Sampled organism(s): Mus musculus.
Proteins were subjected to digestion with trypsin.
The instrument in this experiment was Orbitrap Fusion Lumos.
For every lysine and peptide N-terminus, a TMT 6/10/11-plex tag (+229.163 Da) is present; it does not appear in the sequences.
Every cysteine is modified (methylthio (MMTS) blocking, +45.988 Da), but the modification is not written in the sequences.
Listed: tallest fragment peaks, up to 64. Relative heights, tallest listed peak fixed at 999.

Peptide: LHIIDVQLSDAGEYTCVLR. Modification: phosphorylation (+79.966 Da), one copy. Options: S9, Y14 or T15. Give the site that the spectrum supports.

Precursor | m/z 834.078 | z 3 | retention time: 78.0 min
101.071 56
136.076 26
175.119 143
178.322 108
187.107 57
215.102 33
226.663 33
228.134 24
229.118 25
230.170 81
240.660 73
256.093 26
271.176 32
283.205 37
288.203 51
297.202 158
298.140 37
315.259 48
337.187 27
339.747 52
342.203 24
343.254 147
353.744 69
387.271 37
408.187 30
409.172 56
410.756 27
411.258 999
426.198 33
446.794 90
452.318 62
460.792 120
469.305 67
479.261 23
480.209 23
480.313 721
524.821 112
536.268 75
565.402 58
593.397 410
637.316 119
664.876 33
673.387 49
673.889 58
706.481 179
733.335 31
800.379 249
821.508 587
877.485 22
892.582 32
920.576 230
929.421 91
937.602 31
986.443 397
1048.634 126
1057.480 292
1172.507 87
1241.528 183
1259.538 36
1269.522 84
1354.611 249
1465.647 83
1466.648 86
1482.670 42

Checked against y6 at 800.379, y7 at 929.421 and y8 at 986.443: S9 fits, no fit for Y14. What is seen for y5 at 637.316, y6 at 800.379 and y8 at 986.443 fits S9 and does not fit T15. Answer: S9 (LHIIDVQLS(ph)DAGEYTCVLR).

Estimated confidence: 99%
Fragment assignments: 411.258 -> b5(2+), 480.313 -> b2, 821.508 -> b5, 593.397 -> b3, 986.443 -> y8, 1057.480 -> y9, 800.379 -> y6, 1354.611 -> y12-H3PO4, 920.576 -> b6, 1241.528 -> y11-H3PO4, 706.481 -> b4, 297.202 -> b3(2+), 343.254 -> b1, 175.119 -> y1, 1048.634 -> b7, 460.792 -> b6(2+), 637.316 -> y5, 524.821 -> b7(2+), 929.421 -> y7, 1172.507 -> y10, 230.170 -> intact tag, 536.268 -> y4, 240.660 -> b2(2+), 353.744 -> b4(2+), 452.318 -> a2, 565.402 -> a3, 673.889 -> b10-H3PO4(2+)+i, 187.107 -> internal-DV-CO, 101.071 -> immonium Q, 288.203 -> y2, 673.387 -> b10-H3PO4(2+), 315.259 -> a1, 1482.670 -> y13-H3PO4, 387.271 -> y3, 215.102 -> internal-DV, 271.176 -> y2-NH3, 892.582 -> a6, 136.076 -> immonium Y, 229.118 -> internal-ID, 228.134 -> internal-VQ, 342.203 -> internal-IID, 479.261 -> internal-HIID